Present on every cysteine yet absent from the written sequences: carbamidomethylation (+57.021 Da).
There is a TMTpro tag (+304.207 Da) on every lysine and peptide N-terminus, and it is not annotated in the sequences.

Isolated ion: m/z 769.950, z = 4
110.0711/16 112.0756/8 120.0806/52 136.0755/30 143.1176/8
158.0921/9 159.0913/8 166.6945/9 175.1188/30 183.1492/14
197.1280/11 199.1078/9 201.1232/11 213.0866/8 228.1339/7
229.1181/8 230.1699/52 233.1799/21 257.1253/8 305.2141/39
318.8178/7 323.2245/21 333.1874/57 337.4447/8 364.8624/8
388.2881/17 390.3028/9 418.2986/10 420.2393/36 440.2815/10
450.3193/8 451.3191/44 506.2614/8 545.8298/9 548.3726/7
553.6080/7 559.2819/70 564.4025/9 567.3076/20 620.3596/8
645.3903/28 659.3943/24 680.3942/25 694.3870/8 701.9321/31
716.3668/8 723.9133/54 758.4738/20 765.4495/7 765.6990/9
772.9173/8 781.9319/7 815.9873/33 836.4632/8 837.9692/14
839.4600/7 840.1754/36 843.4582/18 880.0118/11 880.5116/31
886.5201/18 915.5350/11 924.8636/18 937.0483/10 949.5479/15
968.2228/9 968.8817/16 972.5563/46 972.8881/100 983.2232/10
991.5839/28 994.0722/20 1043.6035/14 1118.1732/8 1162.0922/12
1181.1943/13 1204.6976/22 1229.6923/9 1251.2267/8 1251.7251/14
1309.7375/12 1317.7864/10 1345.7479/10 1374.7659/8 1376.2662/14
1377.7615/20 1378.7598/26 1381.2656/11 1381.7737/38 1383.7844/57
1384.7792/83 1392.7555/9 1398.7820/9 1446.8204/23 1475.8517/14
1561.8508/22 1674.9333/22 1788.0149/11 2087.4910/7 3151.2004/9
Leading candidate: none found
Observed mass: 3075.771 Da

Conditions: The sample comes from Homo sapiens. Proteolytic enzyme: trypsin. The fragmentation method was HCD, and the measurements were made on Orbitrap Exploris 480.